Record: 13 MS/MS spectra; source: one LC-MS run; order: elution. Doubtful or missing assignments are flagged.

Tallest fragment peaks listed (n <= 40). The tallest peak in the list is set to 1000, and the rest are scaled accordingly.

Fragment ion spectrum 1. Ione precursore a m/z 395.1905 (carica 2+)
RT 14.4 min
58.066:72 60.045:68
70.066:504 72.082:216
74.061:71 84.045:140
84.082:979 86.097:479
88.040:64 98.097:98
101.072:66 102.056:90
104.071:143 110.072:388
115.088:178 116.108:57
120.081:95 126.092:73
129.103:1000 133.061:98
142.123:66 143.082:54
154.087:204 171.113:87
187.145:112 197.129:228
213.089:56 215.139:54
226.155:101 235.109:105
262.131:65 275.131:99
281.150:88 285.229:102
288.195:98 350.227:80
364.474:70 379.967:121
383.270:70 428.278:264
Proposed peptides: none found

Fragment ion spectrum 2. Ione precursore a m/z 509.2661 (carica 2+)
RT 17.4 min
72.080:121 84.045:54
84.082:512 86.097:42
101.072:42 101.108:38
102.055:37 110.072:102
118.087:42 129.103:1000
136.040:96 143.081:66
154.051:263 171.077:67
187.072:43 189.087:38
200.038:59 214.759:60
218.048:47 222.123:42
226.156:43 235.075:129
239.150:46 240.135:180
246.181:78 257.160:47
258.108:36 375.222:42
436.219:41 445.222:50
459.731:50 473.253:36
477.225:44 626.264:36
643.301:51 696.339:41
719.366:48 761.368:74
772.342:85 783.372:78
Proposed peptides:
  KQAGEEEKV (very likely, 90%)
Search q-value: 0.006
Assigned peaks: 72.080 imm. V, 84.045 imm. E-H2O, 84.082 imm. K-NH3, 101.072 imm. Q, 101.108 a1, 102.055 imm. E, 118.087 y1, 239.150 b2-H2O, 240.135 b2-NH3, 246.181 y2, 257.160 b2, 258.108 int. AGE, 375.222 y3, 436.219 y8-H2O²⁺, 445.222 y8²⁺, 643.301 b6, 761.368 y7, 772.342 b7

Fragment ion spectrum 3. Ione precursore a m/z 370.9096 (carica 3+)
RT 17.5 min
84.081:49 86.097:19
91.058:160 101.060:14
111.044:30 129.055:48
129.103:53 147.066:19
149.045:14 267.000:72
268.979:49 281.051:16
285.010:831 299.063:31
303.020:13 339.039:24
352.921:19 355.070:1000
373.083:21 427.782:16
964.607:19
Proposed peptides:
  KQPKNRVKL (toss-up, 60%)
  another sequence or form (toss-up, 40%)
Assigned peaks: 84.081 imm. K-NH3, 86.097 imm. L/I, 427.782 y7²⁺

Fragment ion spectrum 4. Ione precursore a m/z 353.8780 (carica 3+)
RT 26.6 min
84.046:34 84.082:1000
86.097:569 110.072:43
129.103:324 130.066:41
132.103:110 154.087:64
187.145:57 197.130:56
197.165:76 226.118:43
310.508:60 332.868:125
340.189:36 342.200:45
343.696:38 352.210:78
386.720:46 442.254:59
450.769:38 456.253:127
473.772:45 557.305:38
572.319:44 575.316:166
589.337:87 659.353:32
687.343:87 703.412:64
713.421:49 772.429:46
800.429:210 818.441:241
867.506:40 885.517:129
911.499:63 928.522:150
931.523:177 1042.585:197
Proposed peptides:
  KLDKSRAEI (near certain, 98%)
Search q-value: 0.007
Assigned peaks: 84.046 imm. E-H2O, 84.082 imm. K-NH3, 86.097 imm. L/I, 132.103 y1, 340.189 b3-NH3, 343.696 y6-NH3²⁺, 352.210 y6²⁺, 456.253 b8-NH3²⁺, 557.305 y5-H2O, 575.316 y5, 703.412 y6, 800.429 y7-H2O, 818.441 y7, 911.499 b8-NH3, 928.522 b8, 931.523 y8

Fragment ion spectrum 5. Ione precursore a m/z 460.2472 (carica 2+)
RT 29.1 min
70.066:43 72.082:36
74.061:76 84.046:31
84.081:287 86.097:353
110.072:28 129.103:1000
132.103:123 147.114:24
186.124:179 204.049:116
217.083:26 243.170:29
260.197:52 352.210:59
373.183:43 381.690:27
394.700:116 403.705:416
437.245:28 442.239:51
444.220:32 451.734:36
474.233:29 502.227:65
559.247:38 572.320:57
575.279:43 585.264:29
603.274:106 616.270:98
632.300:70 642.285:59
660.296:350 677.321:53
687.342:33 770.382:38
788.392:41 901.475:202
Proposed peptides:
  TDRETGKL (very likely, 95%)
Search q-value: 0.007
Assigned peaks: 74.061 a1, 84.046 imm. E-H2O, 84.081 imm. K-NH3, 86.097 imm. L/I, 132.103 y1, 217.083 b2, 243.170 y2-NH3, 260.197 y2, 352.210 y6²⁺, 373.183 b3, 394.700 b7²⁺, 444.220 int. RETG, 451.734 parent-NH3²⁺, 474.233 a4, 502.227 b4, 575.279 a5, 585.264 b5-H2O, 603.274 b5, 632.300 a6, 642.285 b6-H2O, 660.296 b6, 770.382 b7-H2O, 788.392 b7

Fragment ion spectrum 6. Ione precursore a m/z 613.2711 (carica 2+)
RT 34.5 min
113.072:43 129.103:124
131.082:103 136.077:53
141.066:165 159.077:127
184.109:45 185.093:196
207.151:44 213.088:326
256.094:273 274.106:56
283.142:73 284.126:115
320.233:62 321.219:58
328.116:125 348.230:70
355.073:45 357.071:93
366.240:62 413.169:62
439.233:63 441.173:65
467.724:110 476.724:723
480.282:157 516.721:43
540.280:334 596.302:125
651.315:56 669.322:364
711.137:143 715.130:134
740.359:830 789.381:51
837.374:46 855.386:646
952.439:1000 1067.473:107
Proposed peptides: unknown

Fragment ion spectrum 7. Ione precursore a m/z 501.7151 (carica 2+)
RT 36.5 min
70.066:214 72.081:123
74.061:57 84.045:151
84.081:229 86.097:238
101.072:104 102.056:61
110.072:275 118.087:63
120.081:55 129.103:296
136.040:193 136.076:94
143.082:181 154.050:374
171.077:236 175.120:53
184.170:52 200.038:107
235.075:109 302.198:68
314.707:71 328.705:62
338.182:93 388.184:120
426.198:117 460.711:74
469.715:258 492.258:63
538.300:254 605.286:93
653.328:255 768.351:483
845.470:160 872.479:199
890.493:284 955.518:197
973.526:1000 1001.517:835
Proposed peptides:
  SM(+15.99)DDTVRY (very likely, 90%)
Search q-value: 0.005
Assigned peaks: 72.081 imm. V, 74.061 imm. T, 136.076 imm. Y, 171.077 b2-CH4SO, 235.075 b2, 338.182 y2, 469.715 parent-CH4SO²⁺, 538.300 y4, 653.328 y5, 768.351 y6

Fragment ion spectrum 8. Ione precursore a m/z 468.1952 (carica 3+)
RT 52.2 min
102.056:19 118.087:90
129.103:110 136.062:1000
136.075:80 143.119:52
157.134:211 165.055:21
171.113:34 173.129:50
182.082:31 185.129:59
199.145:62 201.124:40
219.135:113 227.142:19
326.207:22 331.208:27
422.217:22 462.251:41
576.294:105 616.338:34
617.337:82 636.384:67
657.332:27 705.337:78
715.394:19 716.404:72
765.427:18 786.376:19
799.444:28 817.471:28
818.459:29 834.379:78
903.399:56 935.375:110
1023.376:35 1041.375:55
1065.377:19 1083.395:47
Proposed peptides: no confident match

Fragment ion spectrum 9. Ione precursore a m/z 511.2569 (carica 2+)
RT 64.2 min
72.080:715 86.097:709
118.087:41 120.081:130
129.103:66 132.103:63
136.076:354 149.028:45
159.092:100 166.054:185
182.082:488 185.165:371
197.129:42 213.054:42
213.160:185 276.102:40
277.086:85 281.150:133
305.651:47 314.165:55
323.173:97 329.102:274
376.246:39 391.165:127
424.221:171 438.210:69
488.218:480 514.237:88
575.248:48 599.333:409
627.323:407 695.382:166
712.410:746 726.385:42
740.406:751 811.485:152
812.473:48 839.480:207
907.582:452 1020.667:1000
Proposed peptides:
  VLFSSPPQM(+15.99) (very likely, 95%)
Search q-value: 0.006
Assigned peaks: 72.080 imm. V, 86.097 imm. L/I, 120.081 imm. F, 166.054 y1, 185.165 a2, 213.160 b2, 276.102 y2-H2O, 277.086 y2-NH3, 323.173 int. PPQ, 391.165 y3, 424.221 y4-CH4SO, 488.218 y4, 575.248 y5

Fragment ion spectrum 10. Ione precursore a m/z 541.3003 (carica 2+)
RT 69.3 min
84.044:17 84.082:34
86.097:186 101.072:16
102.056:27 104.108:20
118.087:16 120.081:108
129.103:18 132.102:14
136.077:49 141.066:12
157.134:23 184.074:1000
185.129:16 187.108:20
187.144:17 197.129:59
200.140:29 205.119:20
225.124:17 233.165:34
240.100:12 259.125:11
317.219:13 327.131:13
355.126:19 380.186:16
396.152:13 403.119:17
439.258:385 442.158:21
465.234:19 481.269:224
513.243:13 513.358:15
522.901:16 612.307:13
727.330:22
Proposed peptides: none found

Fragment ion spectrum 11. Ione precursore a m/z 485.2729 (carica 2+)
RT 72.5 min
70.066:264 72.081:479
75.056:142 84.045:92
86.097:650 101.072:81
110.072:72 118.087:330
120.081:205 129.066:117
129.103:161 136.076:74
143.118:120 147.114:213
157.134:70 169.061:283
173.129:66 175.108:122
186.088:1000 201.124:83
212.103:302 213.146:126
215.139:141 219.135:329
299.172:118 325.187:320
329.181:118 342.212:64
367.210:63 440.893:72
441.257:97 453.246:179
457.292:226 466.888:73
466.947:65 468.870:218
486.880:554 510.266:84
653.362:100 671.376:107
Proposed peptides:
  GQLPNLQTV (very likely, 90%)
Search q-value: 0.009
Assigned peaks: 70.066 imm. P, 72.081 imm. V, 84.045 imm. Q-NH3, 86.097 imm. L/I, 101.072 imm. Q, 118.087 y1, 169.061 b2-NH3, 186.088 b2, 201.124 y2-H2O, 212.103 int. PN, 219.135 y2, 299.172 b3, 325.187 int. LPN, 329.181 y3-H2O, 453.246 int. QLPN, 510.266 b5, 653.362 y6-H2O, 671.376 y6

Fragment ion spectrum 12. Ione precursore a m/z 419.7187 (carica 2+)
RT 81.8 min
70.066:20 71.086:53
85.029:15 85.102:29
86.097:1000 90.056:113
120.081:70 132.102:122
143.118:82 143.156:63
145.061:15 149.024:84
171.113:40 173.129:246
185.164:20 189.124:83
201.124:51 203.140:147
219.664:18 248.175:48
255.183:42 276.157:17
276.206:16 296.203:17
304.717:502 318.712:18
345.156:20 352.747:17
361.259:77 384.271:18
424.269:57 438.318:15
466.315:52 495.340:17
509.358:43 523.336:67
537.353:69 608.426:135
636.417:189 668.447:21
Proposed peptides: no reliable match

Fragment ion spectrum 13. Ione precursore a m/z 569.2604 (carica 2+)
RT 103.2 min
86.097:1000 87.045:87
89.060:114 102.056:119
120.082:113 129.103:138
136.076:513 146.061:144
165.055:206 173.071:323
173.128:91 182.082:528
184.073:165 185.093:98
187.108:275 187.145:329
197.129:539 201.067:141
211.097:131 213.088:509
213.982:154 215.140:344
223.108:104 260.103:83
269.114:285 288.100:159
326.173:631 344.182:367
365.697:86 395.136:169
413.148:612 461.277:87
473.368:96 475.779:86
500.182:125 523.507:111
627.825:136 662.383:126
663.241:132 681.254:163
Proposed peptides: not identified

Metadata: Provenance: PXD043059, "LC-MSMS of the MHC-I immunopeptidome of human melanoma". Source species: Homo sapiens. Sample conditions: extract: MHC class I immunoprecipitated peptides. Prep note: protease digestion skipped. The data come from orbitrap.